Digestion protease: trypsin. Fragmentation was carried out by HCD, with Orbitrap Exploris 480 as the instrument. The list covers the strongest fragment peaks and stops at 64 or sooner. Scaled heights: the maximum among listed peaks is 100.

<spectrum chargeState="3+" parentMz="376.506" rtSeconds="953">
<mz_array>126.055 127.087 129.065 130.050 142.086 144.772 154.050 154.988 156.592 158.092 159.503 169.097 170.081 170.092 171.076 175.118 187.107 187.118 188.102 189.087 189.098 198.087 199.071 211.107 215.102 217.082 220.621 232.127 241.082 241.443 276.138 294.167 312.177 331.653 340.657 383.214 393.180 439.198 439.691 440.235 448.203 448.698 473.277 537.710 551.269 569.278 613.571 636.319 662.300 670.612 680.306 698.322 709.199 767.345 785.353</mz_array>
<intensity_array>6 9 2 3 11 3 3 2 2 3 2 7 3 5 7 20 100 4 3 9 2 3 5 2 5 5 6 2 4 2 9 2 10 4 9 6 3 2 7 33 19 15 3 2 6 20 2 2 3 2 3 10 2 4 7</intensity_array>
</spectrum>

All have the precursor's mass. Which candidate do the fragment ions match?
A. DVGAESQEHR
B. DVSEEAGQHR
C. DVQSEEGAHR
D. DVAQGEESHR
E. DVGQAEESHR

DVQSEEGAHR, option C. Matched fragment ions of the b and y series: 7 for A, 6 for B, 11 for C, 4 for D and 4 for E.

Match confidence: high
What each peak is: 129.065 GA internal; 156.592 y2++; 158.092 y1-NH3; 175.118 y1; 187.107 a2; 189.087 SE-CO internal; 199.071 SE-H2O internal; 215.102 b2; 217.082 SE internal; 220.621 y4++; 276.138 y5-H2O++; 294.167 y2-H2O; 312.177 y2; 340.657 y6-H2O++; 383.214 y3; 393.180 y7++; 440.235 y4; 448.203 y8-H2O++; 448.698 y8-NH3++; 551.269 y5-H2O; 569.278 y5; 680.306 y6-H2O; 698.322 y6; 767.345 y7-H2O; 785.353 y7